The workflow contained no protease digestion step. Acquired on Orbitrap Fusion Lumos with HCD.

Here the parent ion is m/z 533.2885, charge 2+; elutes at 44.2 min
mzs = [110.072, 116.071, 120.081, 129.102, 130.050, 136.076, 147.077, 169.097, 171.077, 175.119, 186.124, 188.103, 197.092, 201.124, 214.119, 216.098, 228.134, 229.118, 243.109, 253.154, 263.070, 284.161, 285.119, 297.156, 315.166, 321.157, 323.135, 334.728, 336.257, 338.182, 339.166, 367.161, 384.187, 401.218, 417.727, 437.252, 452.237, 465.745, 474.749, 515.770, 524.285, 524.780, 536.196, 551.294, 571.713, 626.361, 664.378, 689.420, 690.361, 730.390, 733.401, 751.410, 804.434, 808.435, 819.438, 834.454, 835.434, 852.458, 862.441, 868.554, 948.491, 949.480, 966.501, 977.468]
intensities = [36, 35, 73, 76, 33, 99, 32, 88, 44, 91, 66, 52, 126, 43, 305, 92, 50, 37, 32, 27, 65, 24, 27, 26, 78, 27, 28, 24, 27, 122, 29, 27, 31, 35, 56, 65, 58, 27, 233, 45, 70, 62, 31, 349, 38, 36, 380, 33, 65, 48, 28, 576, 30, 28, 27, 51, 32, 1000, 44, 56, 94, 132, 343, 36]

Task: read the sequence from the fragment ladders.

Neutral precursor mass: 1064.562 Da, from m/z 533.2885 at charge 2+.

y fragments, read from the C-terminus, starting with one water and one proton (19.018):
y1 175.119: +156.101 = R
y2 338.182: +163.063 = Y
y3 437.252: +99.070 = V
y4 551.294: +114.042 = N
y5 664.378: +113.084 = L/I
y6 751.410: +87.032 = S
y7 852.458: +101.048 = T
y8 966.501: +114.043 = N
How far from the last y ion to MH+? 99.07 = V

b fragments, read from the N-terminus, starting with one proton (1.007):
b2 214.119: +213.112 = maybe G + R, or N + V; order not shown
b3 315.166: +101.047 = T

The matched peptide is VNTSLNVYR, calculated mass 1064.561 Da. The steps do not tell L from I, so the letters chosen there are not shown by the ladders.

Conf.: confident
Peak labels: 175.119 y1 | 338.182 y2 | 437.252 y3 | 551.294 y4 | 664.378 y5 | 751.410 y6 | 852.458 y7 | 966.501 y8 | 214.119 b2 | 315.166 b3 | 321.157 y2-NH3 | 733.401 y6-H2O | 834.454 y7-H2O | 835.434 y7-NH3 | 417.727 y7-H2O++ | 948.491 y8-H2O | 949.480 y8-NH3 | 474.749 y8-H2O++ | 197.092 b2-NH3 | 297.156 b3-H2O | 384.187 b4-H2O | 186.124 a2 | 524.285 parent-H2O++ | 524.780 parent-NH3++ | 188.103 internal NT-CO | 201.124 internal SL | 216.098 internal NT | 228.134 internal LN | 136.076 imm Y